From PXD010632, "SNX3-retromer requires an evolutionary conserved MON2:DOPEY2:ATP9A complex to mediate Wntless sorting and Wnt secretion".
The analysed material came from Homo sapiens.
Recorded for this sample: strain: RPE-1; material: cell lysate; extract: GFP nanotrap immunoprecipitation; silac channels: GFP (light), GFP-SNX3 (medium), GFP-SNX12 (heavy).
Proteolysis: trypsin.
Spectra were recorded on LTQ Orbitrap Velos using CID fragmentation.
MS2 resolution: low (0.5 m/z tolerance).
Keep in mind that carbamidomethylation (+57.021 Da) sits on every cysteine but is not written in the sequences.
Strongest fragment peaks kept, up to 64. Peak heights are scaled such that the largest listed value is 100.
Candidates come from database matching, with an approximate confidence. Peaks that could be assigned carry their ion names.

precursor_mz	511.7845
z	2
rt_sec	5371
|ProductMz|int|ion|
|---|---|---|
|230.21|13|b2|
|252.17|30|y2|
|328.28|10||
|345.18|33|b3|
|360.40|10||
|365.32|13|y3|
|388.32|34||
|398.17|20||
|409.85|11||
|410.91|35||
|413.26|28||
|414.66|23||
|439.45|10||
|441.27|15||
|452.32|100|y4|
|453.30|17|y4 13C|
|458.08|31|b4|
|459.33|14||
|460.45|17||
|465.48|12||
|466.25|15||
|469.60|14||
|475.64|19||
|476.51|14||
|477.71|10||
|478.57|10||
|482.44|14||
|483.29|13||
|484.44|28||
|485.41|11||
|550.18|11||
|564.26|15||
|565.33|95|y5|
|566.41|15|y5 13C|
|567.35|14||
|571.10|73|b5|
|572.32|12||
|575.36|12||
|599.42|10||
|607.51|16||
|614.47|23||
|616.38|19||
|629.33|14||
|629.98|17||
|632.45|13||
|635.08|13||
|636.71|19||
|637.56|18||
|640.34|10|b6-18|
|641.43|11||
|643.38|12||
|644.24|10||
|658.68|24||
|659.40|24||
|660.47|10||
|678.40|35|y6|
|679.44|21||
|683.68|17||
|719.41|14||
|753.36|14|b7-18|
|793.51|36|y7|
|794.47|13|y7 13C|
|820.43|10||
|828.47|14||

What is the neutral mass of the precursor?
From (m/z − 1.00728) × 2 we get 1021.554 Da.

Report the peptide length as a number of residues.
Residue count: 9.

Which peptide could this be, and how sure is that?
DNDLISLPK[+8.0142]
How sure: 0.99
Competing matches: none

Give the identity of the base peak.
At m/z 452.32 the ion is y4, which denotes the last 4 residues (SLPK), charge 1+.

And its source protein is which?
Ras suppressor protein 1 (RSU1, Q15404), residues 166 to 174.

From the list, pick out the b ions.
b2, b3, b4 and b5.

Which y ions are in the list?
y2, y3, y4, y5, y6 and y7.